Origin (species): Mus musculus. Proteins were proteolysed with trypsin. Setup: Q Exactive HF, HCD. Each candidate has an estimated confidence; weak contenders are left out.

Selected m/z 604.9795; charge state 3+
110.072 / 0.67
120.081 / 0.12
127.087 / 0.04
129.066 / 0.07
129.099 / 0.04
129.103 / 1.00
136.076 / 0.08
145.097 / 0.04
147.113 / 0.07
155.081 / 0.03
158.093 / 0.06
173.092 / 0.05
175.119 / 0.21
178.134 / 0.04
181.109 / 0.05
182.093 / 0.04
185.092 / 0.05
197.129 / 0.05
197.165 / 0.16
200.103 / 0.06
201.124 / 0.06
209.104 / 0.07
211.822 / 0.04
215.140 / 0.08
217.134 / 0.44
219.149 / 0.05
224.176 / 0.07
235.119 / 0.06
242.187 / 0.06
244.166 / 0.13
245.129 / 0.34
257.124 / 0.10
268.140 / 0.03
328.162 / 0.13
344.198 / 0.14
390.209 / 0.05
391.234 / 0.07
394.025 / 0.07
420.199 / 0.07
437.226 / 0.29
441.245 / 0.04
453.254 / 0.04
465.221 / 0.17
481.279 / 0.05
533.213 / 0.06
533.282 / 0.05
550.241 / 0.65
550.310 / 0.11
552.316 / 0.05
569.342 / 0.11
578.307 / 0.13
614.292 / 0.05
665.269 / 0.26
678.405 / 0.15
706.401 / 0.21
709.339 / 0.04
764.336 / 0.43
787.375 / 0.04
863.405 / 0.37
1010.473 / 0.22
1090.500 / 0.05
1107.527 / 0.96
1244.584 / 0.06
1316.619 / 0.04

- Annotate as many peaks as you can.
  imm(H) = 110.072, imm(F) = 120.081, GA internal = 129.066, y1-NH3 = 158.093, y1 = 175.119, AH-CO internal = 181.109, AQ internal = 200.103, AH internal = 209.104, PF-CO internal = 217.134, b2-H2O = 224.176, HP internal = 235.119, b2 = 242.187, PF internal = 245.129, GAQ internal = 257.124, GAQA internal = 328.162, PFV internal = 344.198, y3 = 390.209, b5-NH3 = 481.279, y4-NH3 = 533.213, y4 = 550.241, b6-NH3 = 552.316, b6 = 569.342, y5 = 665.269, a7 = 678.405, b7 = 706.401, y6 = 764.336, y7 = 863.405, y8 = 1010.473, y9-NH3 = 1090.500, y9 = 1107.527, y10 = 1244.584

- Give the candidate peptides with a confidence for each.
  #1 KLGAQAHPFVVDC[+57.0215]SQR (prob. 99%)

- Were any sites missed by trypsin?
  Count: 1. Location: after K1.

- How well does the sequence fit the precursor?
  Expected m/z 604.9773; deviation +3.6 ppm.

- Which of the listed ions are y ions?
  y1, y3, y4, y5, y6, y7, y8, y9 and y10.

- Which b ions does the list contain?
  b2, b6 and b7.